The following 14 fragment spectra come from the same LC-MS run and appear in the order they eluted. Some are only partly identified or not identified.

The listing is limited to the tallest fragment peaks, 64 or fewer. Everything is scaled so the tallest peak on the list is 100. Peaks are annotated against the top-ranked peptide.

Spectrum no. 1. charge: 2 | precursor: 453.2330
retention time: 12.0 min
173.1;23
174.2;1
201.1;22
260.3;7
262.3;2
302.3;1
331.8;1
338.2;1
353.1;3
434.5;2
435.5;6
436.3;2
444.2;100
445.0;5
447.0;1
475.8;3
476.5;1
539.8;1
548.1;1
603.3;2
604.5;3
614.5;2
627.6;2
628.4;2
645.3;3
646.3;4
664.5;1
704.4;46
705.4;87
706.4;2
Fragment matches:
- y2, 260.3
- y5, 604.5
- y6, 705.4
- y6^2+, 353.1
- b2, 201.1
- b6, 646.3
- b6-H2O, 628.4
- a2, 173.1
- prec-H2O^2+, 444.2
- y6 isotope, 706.4
Peptide matches:
  TVTN[+0.9840]NDLK - 0.20
  TVTNN[+0.9840]DLK - 0.20

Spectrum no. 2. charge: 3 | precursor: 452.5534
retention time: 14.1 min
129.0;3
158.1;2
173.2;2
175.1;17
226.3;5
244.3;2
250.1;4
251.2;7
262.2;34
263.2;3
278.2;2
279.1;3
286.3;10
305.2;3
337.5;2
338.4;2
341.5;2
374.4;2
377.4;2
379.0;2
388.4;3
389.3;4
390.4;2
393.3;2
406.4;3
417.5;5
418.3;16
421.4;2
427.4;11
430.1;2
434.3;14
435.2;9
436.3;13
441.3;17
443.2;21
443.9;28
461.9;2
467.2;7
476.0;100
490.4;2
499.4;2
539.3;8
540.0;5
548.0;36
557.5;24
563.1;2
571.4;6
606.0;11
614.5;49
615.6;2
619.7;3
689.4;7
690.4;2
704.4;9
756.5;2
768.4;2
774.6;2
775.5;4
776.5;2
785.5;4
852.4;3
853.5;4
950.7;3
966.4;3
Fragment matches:
- y1, 175.1
- y2, 262.2
- y4, 434.3
- y5, 571.4
- y5^2+, 286.3
- y7, 756.5
- y8, 853.5
- y8^2+, 427.4
- y9^2+, 476.0
- y10^2+, 557.5
- y11^2+, 614.5
- b3, 406.4
- b7, 785.5
- b10^2+, 548.0
- y1-NH3, 158.1
- y8-H2O^2+, 418.3
- b3-NH3, 389.3
Peptide matches:
  KNYPPGQHGN[+0.9840]SR - 0.99
PTMs: deamidation on N10
Elemental formula: C57H86N20O19
Explained intensity: 60%
Order taken from the database: G6-Q7, G9-N10

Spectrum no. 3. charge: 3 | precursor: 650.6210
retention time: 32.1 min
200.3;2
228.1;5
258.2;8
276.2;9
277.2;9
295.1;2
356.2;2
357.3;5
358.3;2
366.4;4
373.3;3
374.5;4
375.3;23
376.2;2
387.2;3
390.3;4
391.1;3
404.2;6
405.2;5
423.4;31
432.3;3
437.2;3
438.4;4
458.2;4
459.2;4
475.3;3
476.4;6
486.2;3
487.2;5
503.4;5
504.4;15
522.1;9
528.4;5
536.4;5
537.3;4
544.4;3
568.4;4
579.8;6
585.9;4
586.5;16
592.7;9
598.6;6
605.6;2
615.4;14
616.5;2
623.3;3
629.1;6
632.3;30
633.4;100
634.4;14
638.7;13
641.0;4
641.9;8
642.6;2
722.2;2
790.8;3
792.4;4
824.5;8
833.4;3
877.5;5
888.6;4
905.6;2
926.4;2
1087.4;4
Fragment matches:
- y5, 475.3
- y8, 792.4
- y13^2+, 638.7
- y17^2+, 833.4
- b9, 877.5
- b11, 1087.4
- b13^2+, 623.3
- y4-H2O, 356.2
- b17^2+ or y17-H2O^2+, 824.5
Peptide matches:
  GVQGM[+15.9949]GESDPIASN[+0.9840]DTAAGR - 0.75

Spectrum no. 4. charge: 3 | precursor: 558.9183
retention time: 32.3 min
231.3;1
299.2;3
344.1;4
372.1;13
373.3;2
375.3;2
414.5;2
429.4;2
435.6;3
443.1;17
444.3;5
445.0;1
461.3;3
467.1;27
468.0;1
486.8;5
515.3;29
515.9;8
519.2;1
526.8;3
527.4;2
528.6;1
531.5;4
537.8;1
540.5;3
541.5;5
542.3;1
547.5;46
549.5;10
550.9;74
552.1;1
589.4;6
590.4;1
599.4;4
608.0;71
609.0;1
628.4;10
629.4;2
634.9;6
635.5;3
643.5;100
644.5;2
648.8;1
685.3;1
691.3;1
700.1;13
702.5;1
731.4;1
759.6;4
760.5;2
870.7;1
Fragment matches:
- y8^2+, 486.8
- y9^2+, 515.3
- y10^2+, 550.9
- y11^2+, 608.0
- y12^2+, 643.5
- y13^2+, 700.1
- y13^3+, 467.1
- b4, 461.3
- b3-H2O, 372.1
- b4-H2O, 443.1
- b6-H2O, 628.4
- b4-H2O isotope, 444.3
- b6-H2O isotope, 629.4
Peptide matches:
  EFIANAGN[+0.9840]AEHM[+15.9949]PEK - 0.90
PTMs: deamidation on N8 and oxidation on M12
Elemental formula: C71H107N19O26S
Explained intensity: 72%
Order taken from the database: E1-F2, N8-K15

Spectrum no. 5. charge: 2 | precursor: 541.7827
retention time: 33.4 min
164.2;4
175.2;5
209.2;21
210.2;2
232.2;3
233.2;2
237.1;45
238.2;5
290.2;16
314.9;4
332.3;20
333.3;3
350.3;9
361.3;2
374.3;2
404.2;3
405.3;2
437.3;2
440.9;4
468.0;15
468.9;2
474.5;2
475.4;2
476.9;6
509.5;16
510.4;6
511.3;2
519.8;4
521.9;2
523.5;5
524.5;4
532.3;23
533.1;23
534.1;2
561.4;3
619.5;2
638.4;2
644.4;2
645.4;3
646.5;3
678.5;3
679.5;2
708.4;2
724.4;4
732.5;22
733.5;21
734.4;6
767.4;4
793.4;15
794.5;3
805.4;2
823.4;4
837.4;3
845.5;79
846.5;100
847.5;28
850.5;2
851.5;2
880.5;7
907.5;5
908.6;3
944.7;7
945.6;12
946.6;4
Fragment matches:
- y1, 175.2
- y2, 290.2
- y7, 846.5
- y8, 945.6
- b2, 237.1
- b3, 350.3
- b4, 437.3
- b6, 678.5
- b7, 793.4
- b3-H2O, 332.3
- b5-H2O, 532.3
- a2, 209.2
- a8, 880.5
- b7 isotope, 794.5
- y7 isotope, 847.5
- y8 isotope, 946.6
Peptide matches:
  HVISLQN[+0.9840]DR - 0.95
PTMs: deamidation on N7
Elemental formula: C45H75N15O16
Explained intensity: 50%
Order taken from the database: L5-Q6

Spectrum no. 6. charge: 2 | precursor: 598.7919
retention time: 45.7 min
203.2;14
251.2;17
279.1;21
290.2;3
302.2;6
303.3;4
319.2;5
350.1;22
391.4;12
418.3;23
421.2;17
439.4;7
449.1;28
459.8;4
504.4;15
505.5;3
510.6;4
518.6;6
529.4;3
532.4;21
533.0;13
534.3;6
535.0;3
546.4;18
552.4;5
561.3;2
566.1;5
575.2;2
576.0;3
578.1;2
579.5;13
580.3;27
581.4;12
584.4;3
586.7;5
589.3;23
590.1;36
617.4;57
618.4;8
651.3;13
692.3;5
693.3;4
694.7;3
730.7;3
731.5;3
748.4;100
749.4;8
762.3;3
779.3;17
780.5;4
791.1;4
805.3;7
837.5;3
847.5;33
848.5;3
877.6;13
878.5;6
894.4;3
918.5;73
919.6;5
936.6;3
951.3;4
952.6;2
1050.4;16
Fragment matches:
- y4, 418.3
- y5, 546.4
- y6, 617.4
- y7, 748.4
- y8, 847.5
- y9, 918.5
- y9^2+, 459.8
- b2, 279.1
- b3, 350.1
- b4, 449.1
- b5, 580.3
- b6, 651.3
- b7, 779.3
- b8, 894.4
- b9, 951.3
- b10, 1050.4
- b7-NH3, 762.3
- a2, 251.2
- a4, 421.2
- prec-H2O^2+, 590.1
- b5 isotope, 581.4
- y6 isotope, 618.4
- y7 isotope, 749.4
- b7 isotope, 780.5
- y8 isotope, 848.5
- y9 isotope, 919.6
Peptide matches:
  FMAVMAQN[+0.9840]GVK - 0.98
PTMs: deamidation on N8
Elemental formula: C52H85N13O15S2
Explained intensity: 70%
Order taken from the database: F1-M2

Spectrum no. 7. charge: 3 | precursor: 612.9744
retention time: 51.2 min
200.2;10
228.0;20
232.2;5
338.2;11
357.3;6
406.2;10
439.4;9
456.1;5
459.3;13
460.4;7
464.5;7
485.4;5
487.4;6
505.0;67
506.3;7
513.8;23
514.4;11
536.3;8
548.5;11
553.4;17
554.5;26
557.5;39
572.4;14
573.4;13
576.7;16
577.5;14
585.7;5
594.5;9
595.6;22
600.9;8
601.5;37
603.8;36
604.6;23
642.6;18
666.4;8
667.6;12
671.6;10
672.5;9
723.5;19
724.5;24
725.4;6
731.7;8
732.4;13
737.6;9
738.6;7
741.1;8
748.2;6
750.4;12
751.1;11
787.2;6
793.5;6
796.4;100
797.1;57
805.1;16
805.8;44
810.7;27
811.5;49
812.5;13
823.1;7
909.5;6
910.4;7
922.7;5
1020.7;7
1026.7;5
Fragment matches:
- y2, 338.2
- y3, 439.4
- y4, 554.5
- y5, 667.6
- y6, 724.5
- y7, 811.5
- y14^2+, 741.1
- y15^2+, 805.8
- b2, 228.0
- b3, 357.3
- b5, 485.4
- b9^2+, 464.5
- b10, 1026.7
- b10^2+, 513.8
- b11^2+, 557.5
- b13^2+, 642.6
- b15^2+, 750.4
- y4-H2O, 536.3
- y7-H2O, 793.5
- b9-H2O, 909.5
- b10-H2O^2+, 505.0
- b11-H2O^2+, 548.5
- b16-H2O^2+, 823.1
- a2, 200.2
- y6 isotope, 725.4
- y7 isotope, 812.5
Peptide matches:
  NIEGANVQTVSGLN[+0.9840]TYR - 0.90
PTMs: deamidation on N14
Elemental formula: C77H125N23O29
Explained intensity: 43%
Order taken from the database: N1-I2, G4-A5, N6-T9, Y16-R17

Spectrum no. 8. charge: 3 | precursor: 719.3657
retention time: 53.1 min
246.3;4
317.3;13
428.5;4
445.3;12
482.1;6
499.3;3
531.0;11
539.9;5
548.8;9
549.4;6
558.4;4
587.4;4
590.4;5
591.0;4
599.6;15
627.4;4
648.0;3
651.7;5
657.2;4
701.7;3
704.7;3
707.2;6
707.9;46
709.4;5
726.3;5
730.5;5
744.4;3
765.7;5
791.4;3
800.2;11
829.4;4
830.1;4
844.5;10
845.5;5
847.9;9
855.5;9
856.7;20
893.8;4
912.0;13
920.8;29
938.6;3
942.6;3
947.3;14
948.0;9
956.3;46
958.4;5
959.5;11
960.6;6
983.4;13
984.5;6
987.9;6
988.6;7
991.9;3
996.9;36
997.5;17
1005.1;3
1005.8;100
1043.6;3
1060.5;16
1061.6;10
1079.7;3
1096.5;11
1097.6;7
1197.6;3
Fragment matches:
- y2, 246.3
- y3, 317.3
- y4, 445.3
- y5, 558.4
- y7, 730.5
- y8, 844.5
- y9, 959.5
- y10, 1060.5
- y10^2+, 531.0
- y11^2+, 587.4
- y15^2+, 829.4
- b5, 499.3
- b6, 627.4
- b7, 726.3
- b8, 855.5
- b9, 983.4
- b10, 1096.5
- b10^2+, 548.8
- b11, 1197.6
- b11^2+, 599.6
- b15^2+, 800.2
- b17^2+, 920.8
- b18^2+, 956.3
- b19^2+, 1005.8
- y10-NH3, 1043.6
- b7-NH3, 709.4
- b19-H2O^2+, 996.9
- b16-H2O^2+ or b16-NH3^2+, 847.9
- b16^2+ or y16-NH3^2+, 856.7
- y8 isotope, 845.5
- y9 isotope, 960.6
- b9 isotope, 984.5
- y10 isotope, 1061.6
- b10 isotope, 1097.6
Peptide matches:
  QIEGAQVEQITDNN[+0.9840]GLQAVK - 0.95
PTMs: deamidation on N14
Elemental formula: C90H150N26O35
Explained intensity: 69%
Order taken from the database: Q1-A5, N14-G15

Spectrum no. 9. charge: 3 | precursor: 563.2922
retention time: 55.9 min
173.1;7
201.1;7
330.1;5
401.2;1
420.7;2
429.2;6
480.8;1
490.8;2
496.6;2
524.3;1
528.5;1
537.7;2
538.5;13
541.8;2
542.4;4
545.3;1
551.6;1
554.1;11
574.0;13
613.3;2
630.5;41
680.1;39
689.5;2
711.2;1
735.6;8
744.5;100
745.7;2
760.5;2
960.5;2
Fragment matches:
- y9, 960.5
- y10^2+, 538.5
- y11^2+, 574.0
- y12^2+, 630.5
- y13^2+, 680.1
- y14^2+, 744.5
- y14^3+, 496.6
- b2, 201.1
- b3, 330.1
- b4, 429.2
- b5, 542.4
- b6, 613.3
- y14-H2O^2+, 735.6
- a2, 173.1
Peptide matches:
  SLEVIAN[+0.9840]SLAGFNHSK - 0.98
PTMs: deamidation on N7
Elemental formula: C74H118N20O25
Explained intensity: 88%
Order taken from the database: S1-L2, S8-K16

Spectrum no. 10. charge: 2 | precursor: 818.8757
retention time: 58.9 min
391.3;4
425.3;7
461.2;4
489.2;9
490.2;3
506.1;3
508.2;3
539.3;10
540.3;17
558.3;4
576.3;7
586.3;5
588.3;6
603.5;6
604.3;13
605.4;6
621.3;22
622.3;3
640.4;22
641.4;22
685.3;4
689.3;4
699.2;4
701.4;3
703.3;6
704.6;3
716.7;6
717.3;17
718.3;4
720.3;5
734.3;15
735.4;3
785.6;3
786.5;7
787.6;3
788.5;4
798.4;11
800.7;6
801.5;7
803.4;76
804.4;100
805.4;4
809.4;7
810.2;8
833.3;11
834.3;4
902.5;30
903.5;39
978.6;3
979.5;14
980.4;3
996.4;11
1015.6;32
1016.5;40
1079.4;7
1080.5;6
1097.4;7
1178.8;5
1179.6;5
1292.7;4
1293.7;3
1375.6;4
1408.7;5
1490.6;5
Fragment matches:
- y3, 425.3
- y4, 540.3
- y6, 804.4
- y7, 903.5
- y8, 1016.5
- y9, 1179.6
- y11, 1408.7
- b5, 621.3
- b6, 734.3
- b7, 833.3
- b8, 996.4
- b9, 1097.4
- b11, 1375.6
- b12, 1490.6
- y6-H2O, 786.5
- b5-NH3, 604.3
- b6-NH3, 717.3
- b8-H2O, 978.6
- b8-NH3, 979.5
- b9-H2O, 1079.4
- prec-H2O^2+, 810.2
- b5-NH3 isotope, 605.4
- b5 isotope, 622.3
- b6-NH3 isotope, 718.3
- b6 isotope, 735.4
- y6-H2O isotope, 787.6
- b7 isotope, 834.3
- b8-NH3 isotope, 980.4
Peptide matches:
  LDDNYLVYTN[+0.9840]YDK - 0.98
PTMs: deamidation on N10
Elemental formula: C74H105N15O27
Explained intensity: 53%
Order taken from the database: L1-D2, D3-N4

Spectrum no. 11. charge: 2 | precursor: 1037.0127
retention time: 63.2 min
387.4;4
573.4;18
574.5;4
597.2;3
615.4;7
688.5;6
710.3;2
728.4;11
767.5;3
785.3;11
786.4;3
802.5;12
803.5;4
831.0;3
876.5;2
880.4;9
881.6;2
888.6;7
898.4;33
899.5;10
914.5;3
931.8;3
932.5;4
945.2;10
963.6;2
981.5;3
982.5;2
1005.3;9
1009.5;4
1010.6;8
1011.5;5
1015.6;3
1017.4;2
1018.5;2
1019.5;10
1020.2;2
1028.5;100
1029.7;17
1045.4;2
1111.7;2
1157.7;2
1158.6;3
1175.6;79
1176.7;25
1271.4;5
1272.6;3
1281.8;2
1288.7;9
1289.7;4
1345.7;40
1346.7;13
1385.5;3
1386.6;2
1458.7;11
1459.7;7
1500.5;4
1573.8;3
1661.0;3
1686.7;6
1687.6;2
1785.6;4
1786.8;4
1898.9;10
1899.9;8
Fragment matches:
- y3, 387.4
- y5, 573.4
- y6, 688.5
- y7, 802.5
- y9, 1028.5
- y10, 1175.6
- y11, 1288.7
- y12, 1345.7
- y13, 1458.7
- y14, 1573.8
- y15, 1661.0
- y15^2+, 831.0
- y16^2+, 888.6
- y17^2+, 945.2
- b6, 615.4
- b7, 728.4
- b9, 898.4
- b16, 1686.7
- b18, 1898.9
- y8-NH3, 914.5
- y9-H2O, 1010.6
- y10-H2O, 1157.7
- y10-NH3, 1158.6
- b6-H2O, 597.2
- b7-H2O, 710.3
- b8-H2O, 767.5
- b8 or y7-NH3, 785.3
- y5 isotope, 574.5
- y7 isotope, 803.5
- b9 isotope, 899.5
- y9 isotope, 1029.7
- y10 isotope, 1176.7
- y11 isotope, 1289.7
- y12 isotope, 1346.7
- y13 isotope, 1459.7
- b16 isotope, 1687.6
- b18 isotope, 1899.9
Peptide matches:
  AIIDSDLGIM[+15.9949]PENN[+0.9840]GEVIR - 0.95
PTMs: oxidation on M10 and deamidation on N14
Elemental formula: C87H145N23O33S
Explained intensity: 84%
Order taken from the database: A1-I2, P11-E12, G15-E16, V17-I18

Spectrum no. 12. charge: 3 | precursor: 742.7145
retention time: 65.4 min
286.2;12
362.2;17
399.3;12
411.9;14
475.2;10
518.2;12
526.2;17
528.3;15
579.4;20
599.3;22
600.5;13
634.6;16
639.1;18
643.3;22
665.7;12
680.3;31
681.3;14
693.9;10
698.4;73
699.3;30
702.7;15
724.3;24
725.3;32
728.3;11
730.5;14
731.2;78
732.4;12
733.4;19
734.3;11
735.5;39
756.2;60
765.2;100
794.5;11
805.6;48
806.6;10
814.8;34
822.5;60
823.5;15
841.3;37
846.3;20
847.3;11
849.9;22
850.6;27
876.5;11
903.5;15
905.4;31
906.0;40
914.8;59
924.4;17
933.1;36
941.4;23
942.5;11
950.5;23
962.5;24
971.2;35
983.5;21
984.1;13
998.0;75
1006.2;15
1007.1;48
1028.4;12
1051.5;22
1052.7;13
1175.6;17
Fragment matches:
- y3, 362.2
- y4, 475.2
- y6, 735.5
- y7, 822.5
- y7^2+, 411.9
- y8, 950.5
- y9, 1051.5
- y9^2+, 526.2
- y11^2+, 643.3
- y13^2+, 765.2
- y14^2+, 814.8
- y15^2+, 849.9
- y16^2+, 914.8
- y17^2+, 971.2
- b3, 286.2
- b4, 399.3
- b5, 528.3
- b6, 599.3
- b7, 698.4
- b9, 941.4
- b10, 1028.4
- b11, 1175.6
- b12^2+, 639.1
- b13^2+, 702.7
- b16^2+, 876.5
- b17^2+, 933.1
- b18^2+, 983.5
- b7-H2O, 680.3
- b11-H2O^2+, 579.4
- b13-H2O^2+, 693.9
- b7-H2O isotope, 681.3
- b7 isotope, 699.3
- y7 isotope, 823.5
- b9 isotope, 942.5
- y9 isotope, 1052.7
Peptide matches:
  TLAIEAVN[+0.9840]QSFTQSPYLTNK - 0.60
  TLAIEAVNQ[+0.9840]SFTQSPYLTNK - 0.40

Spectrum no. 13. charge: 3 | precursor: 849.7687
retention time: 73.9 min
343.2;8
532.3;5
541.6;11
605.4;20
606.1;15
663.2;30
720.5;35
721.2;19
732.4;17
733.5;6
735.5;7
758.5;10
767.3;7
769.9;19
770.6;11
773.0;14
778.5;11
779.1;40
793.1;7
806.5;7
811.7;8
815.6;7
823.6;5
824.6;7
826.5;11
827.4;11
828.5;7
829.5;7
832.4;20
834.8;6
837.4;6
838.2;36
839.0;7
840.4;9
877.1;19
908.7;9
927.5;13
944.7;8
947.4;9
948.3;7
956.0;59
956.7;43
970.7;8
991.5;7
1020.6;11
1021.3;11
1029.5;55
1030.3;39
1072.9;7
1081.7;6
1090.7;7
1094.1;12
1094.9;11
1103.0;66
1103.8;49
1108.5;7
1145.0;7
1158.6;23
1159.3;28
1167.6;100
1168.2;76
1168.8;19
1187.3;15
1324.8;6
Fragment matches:
- y4, 532.3
- y6, 732.4
- y8, 944.7
- y9, 1081.7
- y9^2+, 541.6
- y10^2+, 605.4
- y11, 1324.8
- y11^2+, 663.2
- y12^2+, 720.5
- y13^2+, 769.9
- y14^2+, 826.5
- y15^2+, 877.1
- y17^2+, 956.0
- y18^2+, 1029.5
- y19^2+, 1103.0
- y20^2+, 1167.6
- y20^3+, 779.1
- b3, 343.2
- b10, 1108.5
- b16^2+, 908.7
- b19^2+, 1072.9
- b21^2+, 1187.3
- y18-H2O^2+, 1020.6
- y19-H2O^2+, 1094.1
- y20-H2O^2+, 1158.6
- b9-H2O, 991.5
- b10-H2O, 1090.7
- a7, 767.3
- y16^2+ or y8-NH3, 927.5
- y6 isotope, 733.5
Peptide matches:
  NVEFFGTTLVN[+0.9840]DKHVISLQNDR - 0.95
PTMs: deamidation on N11
Elemental formula: C112H175N31O37
Explained intensity: 54%
Order taken from the database: N1-V2, G6-T7, V15-I16, S17-L18, N20-D21

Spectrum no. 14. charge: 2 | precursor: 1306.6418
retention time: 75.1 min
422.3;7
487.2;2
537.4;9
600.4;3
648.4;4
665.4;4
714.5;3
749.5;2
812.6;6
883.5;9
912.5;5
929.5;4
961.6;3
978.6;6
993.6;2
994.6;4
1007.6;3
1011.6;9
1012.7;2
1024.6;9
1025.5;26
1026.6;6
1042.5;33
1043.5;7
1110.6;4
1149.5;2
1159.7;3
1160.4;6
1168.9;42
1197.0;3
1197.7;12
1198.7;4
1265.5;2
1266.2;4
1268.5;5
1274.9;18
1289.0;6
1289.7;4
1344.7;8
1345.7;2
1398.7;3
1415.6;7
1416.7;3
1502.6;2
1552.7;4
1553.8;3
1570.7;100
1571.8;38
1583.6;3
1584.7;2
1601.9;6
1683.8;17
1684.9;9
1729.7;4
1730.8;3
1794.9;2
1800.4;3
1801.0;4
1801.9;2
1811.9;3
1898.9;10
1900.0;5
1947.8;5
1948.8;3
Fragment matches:
- y4, 422.3
- y5, 537.4
- y6, 665.4
- y7, 812.6
- y8, 883.5
- y9, 1011.6
- y10, 1110.6
- y11, 1197.7
- y12, 1344.7
- y14, 1570.7
- y15, 1683.8
- y16, 1811.9
- y17, 1898.9
- y21^2+, 1168.9
- b4, 487.2
- b5, 600.4
- b6, 714.5
- b8, 929.5
- b9, 1042.5
- b11, 1268.5
- b12, 1415.6
- b13, 1502.6
- b14, 1601.9
- b15, 1729.7
- b16, 1801.0
- b17, 1947.8
- y6-NH3, 648.4
- y9-H2O, 993.6
- y9-NH3, 994.6
- y14-H2O, 1552.7
- y16-NH3, 1794.9
- b8-NH3, 912.5
- b9-H2O, 1024.6
- b9-NH3, 1025.5
- b12-NH3, 1398.7
- y9 isotope, 1012.7
- b9-NH3 isotope, 1026.6
- b9 isotope, 1043.5
- y11 isotope, 1198.7
- y12 isotope, 1345.7
- b12 isotope, 1416.7
- y14 isotope, 1571.8
- y15 isotope, 1684.9
- b15 isotope, 1730.8
- b16 isotope, 1801.9
- y17 isotope, 1900.0
- b17 isotope, 1948.8
Peptide matches:
  M[+15.9949]EPILNSQLPEFSVQAFQN[+0.9840]GAFK - 0.95
PTMs: oxidation on M1 and deamidation on N19
Elemental formula: C118H178N28O37S
Explained intensity: 86%
Order taken from the database: M1-E2, P3-I4, P10-E11, G20-K23

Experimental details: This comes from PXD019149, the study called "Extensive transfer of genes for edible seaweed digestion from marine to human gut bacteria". The biological source of the sample is Bacteroides thetaiotaomicron. Bacteroides thetaiotaomicron strain 3731 was grown on seaweed-derived carrageenan or galactose as the sole carbon source, in triplicate. Soluble, secreted and membrane proteomes were enriched and analysed by LC-MS/MS to find proteins used in seaweed polysaccharide degradation. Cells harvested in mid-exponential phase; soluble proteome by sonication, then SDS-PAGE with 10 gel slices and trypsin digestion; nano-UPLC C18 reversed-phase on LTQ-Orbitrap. Sample conditions: strain: 3731. Cleaved with trypsin. MS instrument: LTQ Orbitrap Classic | fragmentation: CID. Fragment m/z values are accurate only to about 0.5.